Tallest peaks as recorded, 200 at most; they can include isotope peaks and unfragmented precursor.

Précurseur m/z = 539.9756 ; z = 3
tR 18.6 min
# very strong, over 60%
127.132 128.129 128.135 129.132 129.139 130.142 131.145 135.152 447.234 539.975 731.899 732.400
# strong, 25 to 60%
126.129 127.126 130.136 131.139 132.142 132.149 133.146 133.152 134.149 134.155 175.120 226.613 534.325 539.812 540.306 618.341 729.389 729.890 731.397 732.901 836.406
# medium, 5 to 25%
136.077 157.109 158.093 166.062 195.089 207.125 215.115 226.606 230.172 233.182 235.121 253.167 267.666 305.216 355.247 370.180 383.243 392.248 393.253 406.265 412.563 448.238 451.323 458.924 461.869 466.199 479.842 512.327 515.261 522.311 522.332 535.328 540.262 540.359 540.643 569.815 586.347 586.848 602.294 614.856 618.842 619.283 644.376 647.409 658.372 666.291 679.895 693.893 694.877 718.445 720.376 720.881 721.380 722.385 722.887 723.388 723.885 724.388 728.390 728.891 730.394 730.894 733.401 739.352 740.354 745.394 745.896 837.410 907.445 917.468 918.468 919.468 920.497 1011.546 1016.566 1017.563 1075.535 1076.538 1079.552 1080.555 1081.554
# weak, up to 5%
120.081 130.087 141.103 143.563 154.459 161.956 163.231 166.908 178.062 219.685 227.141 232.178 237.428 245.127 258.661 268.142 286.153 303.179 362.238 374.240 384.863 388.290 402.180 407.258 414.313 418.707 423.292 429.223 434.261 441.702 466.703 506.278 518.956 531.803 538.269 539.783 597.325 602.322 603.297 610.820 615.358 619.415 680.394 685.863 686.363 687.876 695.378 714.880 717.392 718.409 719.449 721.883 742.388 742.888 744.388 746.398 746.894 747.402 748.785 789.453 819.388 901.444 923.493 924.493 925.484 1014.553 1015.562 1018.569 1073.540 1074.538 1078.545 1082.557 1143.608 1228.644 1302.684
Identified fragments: 175.120: y1 | 303.179: y3 | 447.234: y5 | 619.283: y7 | 569.815: y9^2 | 618.341: y10^2 | 412.563: y10^3 | 227.141: b2 | 383.243: b3 | 586.347: b8^2 | 614.856: b9^2 | 658.372: b10^2 | 693.893: b11^2 | 157.109: y1-18 | 158.093: y1-17 | 215.115: y2-17 | 286.153: y3-17 | 429.223: y5-18 | 687.876: y11-17^2 | 355.247: a3 | 539.975: precursor^3 | 789.453: int(PSK(+304.21)GD) | 305.216: intact tag | 126.129: reporter | 127.126: reporter | 127.132: reporter | 128.129: reporter | 128.135: reporter | 129.132: reporter | 129.139: reporter | 130.136: reporter | 130.142: reporter | 131.139: reporter | 131.145: reporter | 132.142: reporter | 132.149: reporter | 133.146: reporter | 133.152: reporter | 134.149: reporter | 134.155: reporter | 135.152: reporter | 448.238: y5 13C | 540.306: precursor^3 13C | 540.643: precursor^3 13C2 | 586.848: b8^2 13C | 615.358: b9^2 13C | 618.842: y10^2 13C
Leading candidate: (+42.01)-ALRPSK(+304.21)GDGSAGR
P(correct): 99%
Other possibilities: none
Precursor mass error: +8.1 ppm; Matched intensity: 54%; Cleavages seen: 9 of 12; Source protein: TBC1 domain family member 20 (Tbc1d20, Q9D9I4); Residues: 2-14; Residues the ladder does not order: A1-L2, S5-K6, G7-D8

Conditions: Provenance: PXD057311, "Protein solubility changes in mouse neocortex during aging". Biological source: Mus musculus. Sample conditions: run type: fraction series; material: neocortex; fraction: basic pH fraction 54. The proteins were cleaved with trypsin. Spectra were acquired by HCD fragmentation; the instrument was Orbitrap Exploris 480.